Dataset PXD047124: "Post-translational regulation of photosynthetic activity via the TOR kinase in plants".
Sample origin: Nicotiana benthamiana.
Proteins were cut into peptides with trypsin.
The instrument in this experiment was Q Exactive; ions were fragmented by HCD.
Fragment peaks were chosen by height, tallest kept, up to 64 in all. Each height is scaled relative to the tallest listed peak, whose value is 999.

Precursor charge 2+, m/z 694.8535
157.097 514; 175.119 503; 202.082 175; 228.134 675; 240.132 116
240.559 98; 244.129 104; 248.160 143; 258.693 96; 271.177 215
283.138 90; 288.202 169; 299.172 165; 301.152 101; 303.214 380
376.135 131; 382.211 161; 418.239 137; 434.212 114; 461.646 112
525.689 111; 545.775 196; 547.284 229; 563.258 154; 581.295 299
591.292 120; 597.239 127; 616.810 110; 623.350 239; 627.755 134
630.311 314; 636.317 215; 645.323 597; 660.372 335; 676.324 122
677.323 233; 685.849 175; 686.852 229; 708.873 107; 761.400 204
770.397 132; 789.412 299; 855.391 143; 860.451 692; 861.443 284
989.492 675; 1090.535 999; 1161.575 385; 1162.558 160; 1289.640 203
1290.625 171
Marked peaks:
* 303.214 = y2
* 418.239 = y3
* 547.284 = y4
* 660.372 = y5
* 789.412 = y6
* 860.451 = y7
* 989.492 = y8
* 1090.535 = y9
* 545.775 = y9++
* 1161.575 = y10
* 581.295 = y10++
* 616.810 = y11++
* 1289.640 = y12
* 645.323 = y12++
* 157.097 = b2
* 228.134 = b3
* 299.172 = b4
* 636.317 = y12-H2O++
* 382.211 = b5-H2O
* 271.177 = a4
* 685.849 = parent-H2O++
* 244.129 = int(AAT)
* 301.152 = int(GAAT)
Best match: VGAATEAELEDRK
Estimated confidence: firm, 99%
Alternative assignments: n/a
Modifications: none; Monoisotopic mass: 1387.6943 Da; Mass error: -1.3 ppm; Intensity explained: 62%; Bond coverage: 11 of 12; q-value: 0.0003; Observed mass: 1387.692 Da